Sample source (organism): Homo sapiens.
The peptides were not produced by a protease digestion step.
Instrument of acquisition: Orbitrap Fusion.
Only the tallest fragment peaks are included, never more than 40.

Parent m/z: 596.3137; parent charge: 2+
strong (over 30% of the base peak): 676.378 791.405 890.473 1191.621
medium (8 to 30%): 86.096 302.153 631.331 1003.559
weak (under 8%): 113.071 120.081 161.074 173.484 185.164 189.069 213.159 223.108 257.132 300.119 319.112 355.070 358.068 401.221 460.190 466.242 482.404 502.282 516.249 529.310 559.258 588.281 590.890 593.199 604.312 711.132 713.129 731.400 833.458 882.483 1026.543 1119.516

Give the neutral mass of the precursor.
With 1.00728 as the proton mass, (m/z − 1.00728) × 2 = 1190.613 Da.

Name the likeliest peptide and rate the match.
GMIVDPLRSGF
Assignment confidence: high
Other possibilities: none

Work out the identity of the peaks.
86.096 (imm. L/I), 120.081 (imm. F), 161.074 (a2), 185.164 (internal-IV-CO), 189.069 (b2), 213.159 (internal-IV), 223.108 (y2), 302.153 (b3), 401.221 (b4), 466.242 (y4), 502.282 (y9 2+), 516.249 (b5), 676.378 (y6), 791.405 (y7), 882.483 (b8), 890.473 (y8), 1003.559 (y9), 1026.543 (b10), 1191.621 (prec)

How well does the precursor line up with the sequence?
The deviation from the calculated m/z of 596.3132 is +0.9 ppm.

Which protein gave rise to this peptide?
Proteasome inhibitor PI31 subunit (PSMF1, Q92530), residues 207 to 217.

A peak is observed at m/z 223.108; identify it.
At m/z 223.108 the ion is y2, which denotes the last 2 residues (GF), charge 1+.